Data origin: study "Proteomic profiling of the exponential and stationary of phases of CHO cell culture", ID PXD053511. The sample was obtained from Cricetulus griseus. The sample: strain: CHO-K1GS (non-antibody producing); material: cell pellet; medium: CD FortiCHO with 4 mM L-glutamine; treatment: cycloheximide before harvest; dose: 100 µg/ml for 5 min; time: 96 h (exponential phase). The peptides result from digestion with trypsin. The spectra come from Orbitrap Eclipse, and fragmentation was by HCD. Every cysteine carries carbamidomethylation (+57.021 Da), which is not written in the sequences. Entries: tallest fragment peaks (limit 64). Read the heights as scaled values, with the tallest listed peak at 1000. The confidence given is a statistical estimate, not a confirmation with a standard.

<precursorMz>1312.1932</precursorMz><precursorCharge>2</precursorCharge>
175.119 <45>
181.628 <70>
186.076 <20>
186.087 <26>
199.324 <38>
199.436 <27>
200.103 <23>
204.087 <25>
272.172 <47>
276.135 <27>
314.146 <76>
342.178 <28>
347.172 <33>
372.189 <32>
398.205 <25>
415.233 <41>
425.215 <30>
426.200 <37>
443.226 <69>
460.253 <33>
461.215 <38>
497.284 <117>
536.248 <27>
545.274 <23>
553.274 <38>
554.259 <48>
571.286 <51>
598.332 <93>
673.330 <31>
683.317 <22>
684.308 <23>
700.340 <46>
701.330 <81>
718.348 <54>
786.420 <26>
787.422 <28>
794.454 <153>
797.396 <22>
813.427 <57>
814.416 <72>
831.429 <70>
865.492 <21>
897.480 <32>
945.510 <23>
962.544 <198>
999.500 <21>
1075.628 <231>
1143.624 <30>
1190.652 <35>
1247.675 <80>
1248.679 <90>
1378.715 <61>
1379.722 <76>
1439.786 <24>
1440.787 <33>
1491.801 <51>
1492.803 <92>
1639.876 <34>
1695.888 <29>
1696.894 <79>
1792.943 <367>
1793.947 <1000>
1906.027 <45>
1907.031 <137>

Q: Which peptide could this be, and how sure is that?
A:
- TGVNAQFLPGFLMGDLPAPVTPQPR - 99%

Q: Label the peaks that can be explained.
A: 175.119 (y(1)) | 186.087 (int(NA)) | 200.103 (int(AQ)) | 272.172 (y(2)) | 276.135 (int(QF)) | 314.146 (int(NAQ)) | 342.178 (int(GVNA)) | 347.172 (int(AQF)) | 372.189 (b(4)) | 415.233 (a(5)) | 425.215 (b(5)-18) | 426.200 (b(5)-17) | 443.226 (b(5)) | 460.253 (int(AQFL)) | 461.215 (int(NAQF)) | 497.284 (y(4)) | 553.274 (b(6)-18) | 554.259 (b(6)-17) | 571.286 (b(6)) | 598.332 (y(5)) | 700.340 (b(7)-18) | 701.330 (b(7)-17) | 718.348 (b(7)) | 794.454 (y(7)) | 813.427 (b(8)-18) | 814.416 (b(8)-17) | 831.429 (b(8)) | 865.492 (y(8)) | 945.510 (y(9)-17) | 962.544 (y(9)) | 1075.628 (y(10)) | 1190.652 (y(11)) | 1247.675 (y(12)) | 1248.679 (y(12) 13C) | 1378.715 (y(13)) | 1379.722 (y(13) 13C) | 1491.801 (y(14)) | 1695.888 (y(16)) | 1792.943 (y(17)) | 1906.027 (y(18))

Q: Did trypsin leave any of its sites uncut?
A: Count: 0.